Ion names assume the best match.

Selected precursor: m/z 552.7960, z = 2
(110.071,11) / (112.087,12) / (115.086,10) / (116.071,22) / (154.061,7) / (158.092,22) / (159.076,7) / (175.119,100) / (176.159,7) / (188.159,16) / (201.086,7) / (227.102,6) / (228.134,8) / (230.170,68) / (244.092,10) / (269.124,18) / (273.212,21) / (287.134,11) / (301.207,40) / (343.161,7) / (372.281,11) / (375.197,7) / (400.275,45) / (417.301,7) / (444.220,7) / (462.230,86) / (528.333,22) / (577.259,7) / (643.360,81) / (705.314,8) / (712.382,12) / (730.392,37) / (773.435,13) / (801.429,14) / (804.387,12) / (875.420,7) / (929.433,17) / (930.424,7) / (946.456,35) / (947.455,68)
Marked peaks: 175.12 -> y(1) +R | 375.20 -> y(3) +AE | 462.23 -> y(4) +S | 577.26 -> y(5) +D | 705.31 -> y(6) +Q | 804.39 -> y(7) +V | 301.21 -> b(1) +[+229.1629]-A | 400.28 -> b(2) +V | 528.33 -> b(3) +Q | 643.36 -> b(4) +D | 730.39 -> b(5) +S | 801.43 -> b(6) +A | 158.09 -> y(1)-NH3 | 287.13 -> y(2)-NH3 | 444.22 -> y(4)-H2O | 712.38 -> b(5)-H2O | 273.21 -> a(1) | 372.28 -> a(2) | 773.44 -> a(6) | 159.08 -> int. SA | 201.09 -> int. AE | 228.13 -> int. VQ | 244.09 -> int. QD | 343.16 -> int. VQD | 112.09 -> immonium R-NH3 | 230.17 -> tag ion
What it could be:
- [+229.1629]-AVQDSAER - 0.99
Calculated monoisotopic mass: 1103.5774 Da | Share of listed intensity explained: 74% | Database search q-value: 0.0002 | Protein: Periplakin (PPL, O60437) | Residues: 538-545 | Species: Homo sapiens | Precursor neutral mass: 1103.577 Da | Residues the ladder does not order: none

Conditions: The sample was obtained from Homo sapiens. The sample: strain: KKU-213; material: biliary tract cancer cells; extract: whole proteome. The digestion used trypsin. The instrument in this experiment was Q Exactive.